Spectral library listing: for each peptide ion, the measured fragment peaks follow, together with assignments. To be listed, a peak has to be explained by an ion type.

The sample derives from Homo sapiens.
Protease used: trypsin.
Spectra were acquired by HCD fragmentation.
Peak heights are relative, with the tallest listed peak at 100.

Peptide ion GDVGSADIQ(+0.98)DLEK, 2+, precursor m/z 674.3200
102.056	23	imm(E)
129.102	23	y1-H2O
130.087	11	y1-NH3
145.060	12	a2
147.113	42	y1
157.098	21	int VG
173.056	13	b2
201.123	35	int DI-CO
229.118	8	int DI
243.134	11	int IQ(+0.98)
244.129	8	a3
258.145	20	y2-H2O
272.126	18	b3
276.155	12	y2
300.156	28	int ADI
301.151	9	a4
329.146	9	b4
371.231	8	y3-H2O
389.240	26	y3
504.268	12	y4
633.310	38	y5
746.391	24	y6
861.423	45	y7
932.460	51	y8
1019.481	32	y9
1058.498	11	y10-H2O
1076.509	100	y10
Confidence in the match: 0.99

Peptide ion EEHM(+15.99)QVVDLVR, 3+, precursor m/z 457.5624
110.072	6	imm(H)
158.093	8	y1-NH3
171.149	8	int VV-CO
175.119	46	y1
185.165	40	int LV-CO
199.145	5	int VV
201.124	24	int DL-CO
213.160	27	int LV
229.119	12	int DL
257.161	13	y2-NH3
274.188	15	y2
328.187	8	int VDL
370.247	4	y3-NH3
378.142	25	b3-H2O
387.272	75	y3
396.152	4	b3
485.274	8	y4-NH3
502.299	100	y4
525.178	21	b4-H2O
542.204	29	int EHM(+15.99)Q
601.368	63	y5
653.236	39	b5-H2O
671.246	11	b5
700.438	4	y6
752.304	11	b6-H2O
770.315	6	b6
Confidence in the match: 0.99

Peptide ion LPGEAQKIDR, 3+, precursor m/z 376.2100
175.119	48	y1
284.125	5	int PGE
290.147	7	y2
338.518	79	y9 3+
365.714	8	y6 2+
403.230	8	y3
458.747	29	y8 2+
498.762	9	y9-NH3 2+
507.277	100	y9 2+
531.325	20	y4
730.418	10	y6
916.492	16	y8
Confidence in the match: 0.90

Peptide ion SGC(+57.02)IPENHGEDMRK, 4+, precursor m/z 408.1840
110.072	38	imm(H)
117.066	59	a2
129.103	28	y1-H2O
130.087	14	y1-NH3
133.043	98	imm(C(cam))
145.061	60	b2
147.113	19	y1
217.631	17	y3 2+
277.097	14	a3
303.214	13	y2
305.092	81	b3
341.146	29	int PEN
434.255	100	y3
439.159	14	int HGED
478.205	15	int PENH
549.288	21	y4
606.776	43	y10 2+
664.260	9	b12 2+
678.326	14	y5
735.346	81	y6
872.405	21	y7
986.448	15	y8
Confidence in the match: 0.99